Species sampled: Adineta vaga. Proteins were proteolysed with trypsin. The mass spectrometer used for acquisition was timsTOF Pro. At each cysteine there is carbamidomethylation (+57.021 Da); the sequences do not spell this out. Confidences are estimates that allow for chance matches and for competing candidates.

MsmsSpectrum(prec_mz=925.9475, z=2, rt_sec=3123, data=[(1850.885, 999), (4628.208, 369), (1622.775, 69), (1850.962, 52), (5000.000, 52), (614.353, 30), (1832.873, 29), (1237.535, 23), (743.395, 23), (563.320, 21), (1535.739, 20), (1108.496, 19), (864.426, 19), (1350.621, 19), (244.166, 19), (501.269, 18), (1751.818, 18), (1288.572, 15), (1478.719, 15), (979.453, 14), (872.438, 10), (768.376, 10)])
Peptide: VESGKLEEDWDFTAPK (confidence 99%)
Monoisotopic mass: 1849.8734 Da | Precursor error: +3.8 ppm | Matched intensity: 73% | Bond coverage: 11 of 15 | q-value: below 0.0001 | Measured neutral mass: 1849.880 Da | Stretches of unproven order: W10-D11, F12-A14, P15-K16
Annotated peaks:
- y2, 244.166
- b5, 501.269
- y5, 563.320
- b6, 614.353
- b7, 743.395
- y13++, 768.376
- y7, 864.426
- b8, 872.438
- y8, 979.453
- y9, 1108.496
- y10, 1237.535
- b11, 1288.572
- y11, 1350.621
- y12, 1478.719
- y13, 1535.739
- y14, 1622.775
- y15, 1751.818
- precursor, 1850.885